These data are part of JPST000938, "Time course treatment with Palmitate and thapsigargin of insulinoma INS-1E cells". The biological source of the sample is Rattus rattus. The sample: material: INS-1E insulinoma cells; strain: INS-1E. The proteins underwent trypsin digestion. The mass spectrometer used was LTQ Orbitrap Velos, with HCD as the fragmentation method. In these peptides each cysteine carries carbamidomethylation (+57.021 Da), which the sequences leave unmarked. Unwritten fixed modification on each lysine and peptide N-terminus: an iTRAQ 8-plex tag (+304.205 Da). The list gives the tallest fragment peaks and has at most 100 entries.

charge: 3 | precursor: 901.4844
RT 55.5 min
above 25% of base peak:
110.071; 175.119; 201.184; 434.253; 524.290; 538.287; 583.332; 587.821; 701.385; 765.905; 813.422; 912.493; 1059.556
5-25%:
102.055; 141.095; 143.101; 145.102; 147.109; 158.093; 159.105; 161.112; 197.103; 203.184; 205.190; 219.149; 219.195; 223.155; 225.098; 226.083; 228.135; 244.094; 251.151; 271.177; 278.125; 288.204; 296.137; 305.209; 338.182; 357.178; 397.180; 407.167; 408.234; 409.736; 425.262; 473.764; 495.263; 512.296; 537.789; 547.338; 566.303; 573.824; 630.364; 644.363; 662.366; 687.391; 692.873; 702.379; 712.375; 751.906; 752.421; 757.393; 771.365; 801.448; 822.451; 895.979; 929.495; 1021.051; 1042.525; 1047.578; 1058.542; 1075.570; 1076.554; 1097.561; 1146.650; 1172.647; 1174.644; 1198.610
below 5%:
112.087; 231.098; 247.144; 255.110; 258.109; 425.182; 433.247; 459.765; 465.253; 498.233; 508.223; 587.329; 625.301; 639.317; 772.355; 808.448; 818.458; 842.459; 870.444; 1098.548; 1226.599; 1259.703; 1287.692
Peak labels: 175.119: y1 +R, 288.204: y2 +L, 425.262: y3 +H, 512.296: y4 +S, 583.332: y5 +A, 712.375: y6 +E, 813.422: y7 +T, 912.493: y8 +V, 1059.556: y9 +F, 1172.647: y10 +L, 1021.051: y17 2+, 434.253: b1 +E, 547.338: b2 +I, 662.366: b3 +D, 818.458: b4 +R, 409.736: b4 2+, 473.764: b5 2+ +Q, 1075.570: b6 +E, 538.287: b6 2+, 1174.644: b7 +V, 587.821: b7 2+, 644.363: b8 2+ +I, 701.385: b9 2+ +N, 765.905: b10 2+ +E, 822.451: b11 2+ +L, 895.979: b12 2+ +F, 158.093: y1-NH3, 271.177: y2-NH3, 408.234: y3-NH3, 495.263: y4-NH3, 566.303: y5-NH3, 1042.525: y9-NH3, 870.444: y15-NH3 2+, 801.448: b4-NH3, 929.495: b5-NH3, 465.253: b5-NH3 2+, 1058.542: b6-NH3, 692.873: b9-NH3 2+, 757.393: b10-NH3 2+, 1047.578: a6, 1146.650: a7, 197.103: int(SH-CO), 219.149: int(FV-CO), 223.155: int(HL-CO), 225.098: int(SH), 226.083: int(NE-H2O), 228.135: int(IN), 231.098: int(TE), 244.094: int(NE), 247.144: int(FV), 251.151: int(HL), 258.109: int(QE), 278.125: int(ASH-H2O), 296.137: int(ASH), 338.182: int(SHL), 357.178: int(QEV), 425.182: int(EASH), 102.055: imm. E, 110.071: imm. H, 112.087: imm. R-NH3, 305.209: intact tag
Rank 1: EIDRQEVINELFVTEASHLR, probability 99%
Mods: only the fixed ones
Monoisotopic mass: 2701.4342 Da
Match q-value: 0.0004
Order not fixed by the main ion series: none